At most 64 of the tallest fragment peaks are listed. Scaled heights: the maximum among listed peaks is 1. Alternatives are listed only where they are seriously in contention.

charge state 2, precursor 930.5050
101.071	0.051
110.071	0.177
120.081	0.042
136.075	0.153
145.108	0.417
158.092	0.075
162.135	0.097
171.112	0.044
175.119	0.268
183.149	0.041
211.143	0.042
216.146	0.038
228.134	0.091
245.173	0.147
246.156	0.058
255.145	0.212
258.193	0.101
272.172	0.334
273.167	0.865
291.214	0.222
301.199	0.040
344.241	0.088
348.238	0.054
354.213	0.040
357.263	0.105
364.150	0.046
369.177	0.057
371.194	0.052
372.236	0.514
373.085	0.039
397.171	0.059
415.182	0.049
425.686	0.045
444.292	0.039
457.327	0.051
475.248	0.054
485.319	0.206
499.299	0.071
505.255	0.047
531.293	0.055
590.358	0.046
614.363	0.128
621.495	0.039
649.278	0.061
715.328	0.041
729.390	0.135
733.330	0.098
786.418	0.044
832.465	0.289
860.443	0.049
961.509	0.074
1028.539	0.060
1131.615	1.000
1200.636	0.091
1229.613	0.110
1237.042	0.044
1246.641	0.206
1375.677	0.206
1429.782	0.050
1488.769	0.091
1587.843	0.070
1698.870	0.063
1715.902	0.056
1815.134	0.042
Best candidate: [iTRAQ4plex]-QVIEN[Deamidated]GIEAYVQVPR, very high, 99%
PTMs: an iTRAQ 4-plex tag on the N-terminus and deamidation on N5
Precursor mass error: +2.4 ppm
Share of listed intensity explained: 75%
Stretches of unproven order: A9-V11, Q12-V13
Peaks accounted for:
y1 175.119
y2 272.172
y4 499.299
y7 832.465
y8 961.509
y10 1131.615
y11 1246.641
y12 1375.677
y13 1488.769
y14 1587.843
b1 273.167
b2 372.236
b3 485.319
b4 614.363
b5 729.390
b6 786.418
b8 1028.539
y1-NH3 158.092
y2-NH3 255.145
y3-NH3 354.213
y11-NH3 1229.613
a1 245.173
a2 344.241
a3 457.327
int GI 171.112
int VQ 228.134
int EAY 364.150
int GIEA 371.194
int IEN[Deamidated]G 415.182
Q immonium 101.071
Y immonium 136.075
cleaved tag 145.108

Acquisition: The sample was taken from Mus musculus. Sample details: material: sperm; itraq mix: Cmtm4 knockout and wild type. The digestion used trypsin. Instrument | Q Exactive.